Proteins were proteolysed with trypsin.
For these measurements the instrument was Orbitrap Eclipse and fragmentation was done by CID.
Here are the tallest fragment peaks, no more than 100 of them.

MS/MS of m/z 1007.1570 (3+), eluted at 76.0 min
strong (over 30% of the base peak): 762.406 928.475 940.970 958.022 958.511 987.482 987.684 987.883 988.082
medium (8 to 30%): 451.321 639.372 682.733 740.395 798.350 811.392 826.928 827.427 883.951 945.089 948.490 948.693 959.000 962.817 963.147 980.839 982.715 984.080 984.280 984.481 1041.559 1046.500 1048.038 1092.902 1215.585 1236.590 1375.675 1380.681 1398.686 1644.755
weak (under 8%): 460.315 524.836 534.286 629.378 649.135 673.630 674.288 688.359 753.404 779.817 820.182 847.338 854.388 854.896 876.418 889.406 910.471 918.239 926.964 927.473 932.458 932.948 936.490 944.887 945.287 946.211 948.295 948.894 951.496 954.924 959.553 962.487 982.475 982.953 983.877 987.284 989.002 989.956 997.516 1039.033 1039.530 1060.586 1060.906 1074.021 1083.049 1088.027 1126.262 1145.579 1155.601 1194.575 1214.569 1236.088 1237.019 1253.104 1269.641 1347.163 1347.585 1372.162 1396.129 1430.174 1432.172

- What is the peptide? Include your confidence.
  (+304.21)-LK(+304.21)S(+79.97)ENDMDENNITSC(+57.02)EK(+304.21)
Probability correct: 0.99

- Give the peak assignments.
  {"451.321": "y1", "460.315": "b3-H3PO4^2+", "524.836": "b4-H3PO4^2+", "639.372": "b6-H3PO4^2+", "688.359": "b6^2+", "740.395": "y3", "762.406": "b8-H3PO4^2+", "811.392": "b8^2+", "826.928": "b9-H3PO4^2+", "827.427": "y4", "883.951": "b10-H3PO4^2+", "910.471": "y5-H2O", "928.475": "y5", "940.970": "b11-H3PO4^2+", "989.956": "b11^2+", "997.516": "b12-H3PO4^2+", "1041.559": "y6", "1046.500": "b12^2+", "1048.038": "b13-H3PO4^2+", "1088.027": "b13-H2O^2+", "1155.601": "y7", "1236.088": "b16-H3PO4^2+", "1236.590": "b16-H3PO4^2+ 13C", "1269.641": "y8", "1380.681": "y9-H2O", "1398.686": "y9", "1644.755": "y11"}